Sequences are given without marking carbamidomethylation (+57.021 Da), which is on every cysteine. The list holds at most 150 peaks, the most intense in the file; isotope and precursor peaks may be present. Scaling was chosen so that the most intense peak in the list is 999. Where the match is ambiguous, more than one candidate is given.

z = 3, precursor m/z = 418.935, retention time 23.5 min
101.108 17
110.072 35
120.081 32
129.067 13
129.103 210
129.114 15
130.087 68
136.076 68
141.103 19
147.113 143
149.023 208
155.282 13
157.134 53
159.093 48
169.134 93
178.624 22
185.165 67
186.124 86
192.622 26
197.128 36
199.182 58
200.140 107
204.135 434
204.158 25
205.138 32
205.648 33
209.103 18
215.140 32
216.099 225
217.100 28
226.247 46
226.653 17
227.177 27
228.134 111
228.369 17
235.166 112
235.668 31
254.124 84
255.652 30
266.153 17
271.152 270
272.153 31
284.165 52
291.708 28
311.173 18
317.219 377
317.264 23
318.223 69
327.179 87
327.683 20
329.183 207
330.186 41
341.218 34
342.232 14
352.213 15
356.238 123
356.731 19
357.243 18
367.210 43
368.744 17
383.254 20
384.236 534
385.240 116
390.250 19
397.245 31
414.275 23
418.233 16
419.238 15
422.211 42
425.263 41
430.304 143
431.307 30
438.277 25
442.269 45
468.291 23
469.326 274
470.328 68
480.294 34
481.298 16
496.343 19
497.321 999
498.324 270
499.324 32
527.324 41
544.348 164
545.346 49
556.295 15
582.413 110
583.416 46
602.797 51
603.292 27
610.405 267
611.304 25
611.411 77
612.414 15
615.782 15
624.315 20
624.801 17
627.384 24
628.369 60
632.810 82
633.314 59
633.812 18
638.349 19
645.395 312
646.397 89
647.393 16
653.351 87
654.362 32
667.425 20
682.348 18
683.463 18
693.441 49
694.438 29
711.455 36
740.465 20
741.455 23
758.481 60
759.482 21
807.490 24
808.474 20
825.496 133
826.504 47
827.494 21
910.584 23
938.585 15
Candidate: NRLIITNILGK
Match confidence: firm, 99%
PTMs: none | Monoisotopic mass: 1253.7820 Da | Share of listed intensity explained: 78% | Cleavages seen: 9 of 10 | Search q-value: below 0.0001 | Neutral mass: 1253.783 Da | Stretches of unproven order: N1-R2
Fragment assignments:
- 497.321: b4
- 384.236: b3
- 204.135: y2
- 317.219: y3
- 645.395: y6
- 469.326: a4
- 498.324: b4 13C
- 271.152: b2
- 610.405: b5
- 216.099: int TN
- 129.103: y1-H2O
- 329.183: int ITN
- 544.348: y5
- 430.304: y4
- 147.113: y1
- 825.496: b7
- 356.238: a3
- 385.240: b3 13C
- 228.134: int NI
- 582.413: a5
- 200.140: int NI-CO
- 646.397: y6 13C
- 186.124: y2-H2O
- 254.124: b2-NH3
- 611.411: b5 13C
- 318.223: y3 13C
- 130.087: y1-NH3
- 470.328: a4 13C
- 628.369: y6-NH3
- 758.481: y7
- 199.182: int LI-CO
- 545.346: y5 13C
- 693.441: b6-H2O
- 826.504: b7 13C
- 583.416: a5 13C
- 442.269: int IITN
- 367.210: b3-NH3
- 330.186: int ITN 13C
- 527.324: y5-NH3
- 711.455: b6
- 197.128: int IT-H2O
- 341.218: int NIL
- 480.294: b4-NH3
- 205.138: y2 13C
- 499.324: b4 13C2
- 215.140: int IT
- 272.153: b2 13C
- 431.307: y4 13C
- 694.438: b6-H2O 13C
- 217.100: int TN 13C
- 227.177: int LI
- 192.622: b3^2+
- 807.490: b7-H2O
- 627.384: y6-H2O
- 910.584: a8
- 741.455: y7-NH3
- 759.482: y7 13C
- 740.465: y7-H2O
- 808.474: b7-NH3
- 311.173: int ITN-H2O
- 357.243: a3 13C
- 683.463: a6
- 101.108: immonium K
- 481.298: b4-NH3 13C
- 938.585: b8
- 129.114: immonium R
- 612.414: b5 13C2

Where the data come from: The protease used was trypsin. Which instrument? Orbitrap Exploris 480.